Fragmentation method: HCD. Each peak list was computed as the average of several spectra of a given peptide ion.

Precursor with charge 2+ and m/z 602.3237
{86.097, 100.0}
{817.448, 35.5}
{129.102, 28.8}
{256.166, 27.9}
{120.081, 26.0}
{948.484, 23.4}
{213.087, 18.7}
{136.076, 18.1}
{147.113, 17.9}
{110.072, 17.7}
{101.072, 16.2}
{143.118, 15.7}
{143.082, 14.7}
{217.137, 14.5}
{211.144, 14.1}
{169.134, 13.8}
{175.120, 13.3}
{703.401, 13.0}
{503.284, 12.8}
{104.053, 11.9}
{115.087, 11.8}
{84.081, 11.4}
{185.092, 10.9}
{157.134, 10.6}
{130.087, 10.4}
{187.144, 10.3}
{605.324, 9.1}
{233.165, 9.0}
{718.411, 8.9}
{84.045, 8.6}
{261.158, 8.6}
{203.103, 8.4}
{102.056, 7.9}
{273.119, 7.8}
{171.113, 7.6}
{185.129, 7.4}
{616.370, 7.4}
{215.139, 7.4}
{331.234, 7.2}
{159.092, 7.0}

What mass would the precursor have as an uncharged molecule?
The expression (m/z − 1.00728) × 2 evaluates to 1202.633 Da.

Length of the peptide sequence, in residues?
The peptide has 12 residues.

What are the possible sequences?
AALMNSLGDALK (prob. 0.99)

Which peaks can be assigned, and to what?
immonium L/I 86.097
y8 817.448
y1-H2O 129.102
b3 256.166
y9 948.484
y1 147.113
internal LG-CO 143.118
b2 143.082
y7 703.401
y5 503.284
immonium M 104.053
a2 115.087
immonium K-NH3 84.081
internal AL-CO 157.134
y1-NH3 130.087
internal LG 171.113
internal AL 185.129
y6 616.370
y3 331.234

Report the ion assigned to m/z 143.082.
m/z 143.082 is b2: the first 2 residues (AA), charge 1+.

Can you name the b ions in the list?
b2 and b3.

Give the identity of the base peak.
The annotation at m/z 86.097 is immonium L/I, which stands for the immonium ion of leucine or isoleucine.

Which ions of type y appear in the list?
y1, y3, y5, y6, y7, y8 and y9.